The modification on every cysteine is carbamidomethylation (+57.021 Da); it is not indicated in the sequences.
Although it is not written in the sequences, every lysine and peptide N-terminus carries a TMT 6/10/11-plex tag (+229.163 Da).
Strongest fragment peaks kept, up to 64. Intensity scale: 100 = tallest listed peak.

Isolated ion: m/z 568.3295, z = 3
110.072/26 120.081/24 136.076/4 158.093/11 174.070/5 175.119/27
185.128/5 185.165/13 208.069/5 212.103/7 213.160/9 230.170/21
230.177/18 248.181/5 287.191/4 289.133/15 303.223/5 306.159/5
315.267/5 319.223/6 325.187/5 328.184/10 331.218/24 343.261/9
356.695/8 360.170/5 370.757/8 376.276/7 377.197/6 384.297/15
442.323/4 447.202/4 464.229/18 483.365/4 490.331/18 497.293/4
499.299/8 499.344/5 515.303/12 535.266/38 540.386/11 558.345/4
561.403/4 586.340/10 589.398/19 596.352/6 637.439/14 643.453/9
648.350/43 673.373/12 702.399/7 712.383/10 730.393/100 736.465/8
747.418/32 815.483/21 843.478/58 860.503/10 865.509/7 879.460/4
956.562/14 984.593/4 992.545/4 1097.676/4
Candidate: TPSASGLLVLASAMR
ID confidence: 0.99
Mass error: +1.0 ppm | Intensity explained: 64% | Bonds covered: 13 of 14 | Source protein: Dynein axonemal assembly factor 5 (DNAAF5, Q86Y56) | Position in protein: 447-461 | Neutral mass: 1701.967 Da
Fragment matches:
| m/z | ion |
|---|---|
| 175.119 | y1 +R |
| 306.159 | y2 +M |
| 377.197 | y3 +A |
| 464.229 | y4 +S |
| 535.266 | y5 +A |
| 648.350 | y6 +L |
| 747.418 | y7 +V |
| 860.503 | y8 +L |
| 331.218 | b1 +T |
| 515.303 | b3 +PS |
| 586.340 | b4 +A |
| 673.373 | b5 +S |
| 730.393 | b6 +G |
| 843.478 | b7 +L |
| 956.562 | b8 +L |
| 158.093 | y1-NH3 |
| 289.133 | y2-NH3 |
| 360.170 | y3-NH3 |
| 447.202 | y4-NH3 |
| 497.293 | b3-H2O |
| 712.383 | b6-H2O |
| 303.223 | a1 |
| 558.345 | a4 |
| 702.399 | a6 |
| 815.483 | a7 |
| 185.128 | int. LA |
| 185.165 | int. LV-CO |
| 213.160 | int. LV |
| 230.170 | tag ion |

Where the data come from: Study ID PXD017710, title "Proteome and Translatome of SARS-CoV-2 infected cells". The origin of the sample is Homo sapiens. Experimental condition: run type: fraction series; material: cells; fraction: 8. Proteins were subjected to digestion with trypsin. Acquisition: HCD on Q Exactive HF.